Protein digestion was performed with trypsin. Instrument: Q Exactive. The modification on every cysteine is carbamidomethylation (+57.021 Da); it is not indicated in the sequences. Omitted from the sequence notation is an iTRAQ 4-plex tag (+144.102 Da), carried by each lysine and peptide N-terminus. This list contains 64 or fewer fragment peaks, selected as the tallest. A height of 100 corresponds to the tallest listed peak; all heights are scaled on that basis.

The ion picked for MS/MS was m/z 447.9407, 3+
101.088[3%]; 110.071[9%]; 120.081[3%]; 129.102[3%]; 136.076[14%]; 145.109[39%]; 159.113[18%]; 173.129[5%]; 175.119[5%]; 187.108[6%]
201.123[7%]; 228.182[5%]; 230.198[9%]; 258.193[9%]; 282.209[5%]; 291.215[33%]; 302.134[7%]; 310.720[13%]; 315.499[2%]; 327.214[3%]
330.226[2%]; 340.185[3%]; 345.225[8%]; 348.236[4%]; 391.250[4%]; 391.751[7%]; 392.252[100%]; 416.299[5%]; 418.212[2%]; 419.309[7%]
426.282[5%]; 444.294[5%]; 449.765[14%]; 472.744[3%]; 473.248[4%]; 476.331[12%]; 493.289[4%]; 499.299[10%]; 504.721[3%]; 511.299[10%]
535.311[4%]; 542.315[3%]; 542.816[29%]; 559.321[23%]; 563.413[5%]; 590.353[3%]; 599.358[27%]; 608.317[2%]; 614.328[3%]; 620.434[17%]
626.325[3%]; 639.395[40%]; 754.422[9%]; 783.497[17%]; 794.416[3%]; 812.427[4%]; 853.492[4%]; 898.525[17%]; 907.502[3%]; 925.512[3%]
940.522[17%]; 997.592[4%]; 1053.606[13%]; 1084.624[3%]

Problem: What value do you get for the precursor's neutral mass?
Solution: That works out to 1340.800 Da: (m/z − 1.00728) × 3.

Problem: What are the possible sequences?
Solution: {"LSVDYGKK": 0.99}

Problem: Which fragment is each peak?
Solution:
- 136.076: immonium Y
- 145.109: intact tag
- 159.113: int(SV-CO)
- 187.108: int(SV)
- 230.198: a1
- 258.193: b1
- 282.209: y2++
- 291.215: y1
- 302.134: int(SVD)
- 310.720: y3++
- 327.214: b2-H2O
- 330.226: int(GK)
- 345.225: b2
- 392.252: y4++
- 416.299: a3
- 426.282: b3-H2O
- 444.294: b3
- 449.765: y5++
- 493.289: int(YGK)
- 499.299: y6++
- 542.816: y7++
- 559.321: b4
- 563.413: y2
- 608.317: int(DYGK)
- 620.434: y3
- 783.497: y4
- 898.525: y5
- 997.592: y6
- 1084.624: y7